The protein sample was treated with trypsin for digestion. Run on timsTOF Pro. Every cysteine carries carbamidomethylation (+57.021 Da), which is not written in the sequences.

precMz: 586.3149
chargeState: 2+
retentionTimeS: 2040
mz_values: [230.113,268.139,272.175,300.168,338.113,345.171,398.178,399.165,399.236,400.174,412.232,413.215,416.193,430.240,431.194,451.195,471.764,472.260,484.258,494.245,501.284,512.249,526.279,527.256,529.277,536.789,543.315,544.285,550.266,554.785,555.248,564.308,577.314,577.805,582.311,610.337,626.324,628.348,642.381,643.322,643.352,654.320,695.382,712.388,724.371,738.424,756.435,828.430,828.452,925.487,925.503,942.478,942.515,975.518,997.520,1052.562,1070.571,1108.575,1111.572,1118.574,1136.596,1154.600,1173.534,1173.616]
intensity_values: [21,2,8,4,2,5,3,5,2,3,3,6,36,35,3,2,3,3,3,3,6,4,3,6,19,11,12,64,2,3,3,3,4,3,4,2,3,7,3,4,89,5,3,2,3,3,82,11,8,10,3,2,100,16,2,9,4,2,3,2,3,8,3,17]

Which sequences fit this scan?
TQWLVNPTGR
Probability: 0.99
Competing matches: none

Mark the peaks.
  942.515 y8
  643.352 y6
  756.435 y7
  544.285 y5
  416.193 b3
  430.240 y4
  230.113 b2
  529.277 b4
  925.487 y8-NH3
  1052.562 y9-H2O
  272.175 WL-CO internal
  628.348 b5
  527.256 y5-NH3
  413.215 y4-NH3
  501.284 a4
  399.165 b3-NH3
  300.168 WL internal
  512.249 b4-NH3
  577.314 precursor-H2O(2+)
  1070.571 y9
  398.178 b3-H2O
  471.764 y8(2+)
  626.324 y6-NH3
  412.232 y4-H2O
  577.805 precursor-NH3(2+)
  526.279 y5-H2O
  738.424 y7-H2O
  724.371 b6-H2O
  610.337 b5-H2O
  997.520 b9
  399.236 WLV internal

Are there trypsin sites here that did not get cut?
Zero.

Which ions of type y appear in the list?
y4, y5, y6, y7, y8 and y9.

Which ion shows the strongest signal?
Peak at m/z 942.515, assigned y8: the last 8 residues (WLVNPTGR), charge 1+.

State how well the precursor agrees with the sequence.
Computed m/z 586.3146, giving +0.6 ppm error.